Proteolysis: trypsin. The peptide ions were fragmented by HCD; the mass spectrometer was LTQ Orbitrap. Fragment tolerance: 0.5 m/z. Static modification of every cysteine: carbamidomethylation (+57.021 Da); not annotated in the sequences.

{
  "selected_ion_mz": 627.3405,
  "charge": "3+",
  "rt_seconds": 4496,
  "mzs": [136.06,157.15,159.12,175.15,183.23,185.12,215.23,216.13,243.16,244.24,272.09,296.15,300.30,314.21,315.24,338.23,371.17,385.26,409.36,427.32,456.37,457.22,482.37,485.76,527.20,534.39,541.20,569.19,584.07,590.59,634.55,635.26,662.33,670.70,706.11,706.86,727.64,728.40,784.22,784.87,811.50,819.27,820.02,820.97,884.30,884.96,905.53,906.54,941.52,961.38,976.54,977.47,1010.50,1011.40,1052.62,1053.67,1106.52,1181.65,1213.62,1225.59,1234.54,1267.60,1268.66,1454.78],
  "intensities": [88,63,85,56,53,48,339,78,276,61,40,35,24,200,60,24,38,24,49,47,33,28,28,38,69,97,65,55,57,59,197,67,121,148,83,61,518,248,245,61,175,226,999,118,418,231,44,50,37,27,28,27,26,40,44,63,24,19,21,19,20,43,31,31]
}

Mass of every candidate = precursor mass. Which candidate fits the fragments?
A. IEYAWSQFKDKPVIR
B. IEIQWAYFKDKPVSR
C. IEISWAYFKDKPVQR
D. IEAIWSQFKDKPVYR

Best fit: D
b and y ions with a match: 7 for A, 7 for B, 7 for C and 17 for D.

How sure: 99%
Fragment matches: 136.06 imm(Y) | 157.15 y1-H2O | 159.12 imm(W) | 175.15 y1 | 215.23 a2 | 243.16 b2 | 296.15 b3-H2O | 314.21 b3 | 338.23 y2 | 409.36 b4-H2O | 427.32 b4 | 534.39 y4 | 634.55 y10++ | 662.33 y5 | 727.64 y11++ | 784.22 y12++ | 819.27 y13++ | 884.30 y14++ | 905.53 y7 | 1052.62 y8 | 1267.60 y10 | 1268.66 y10 isotope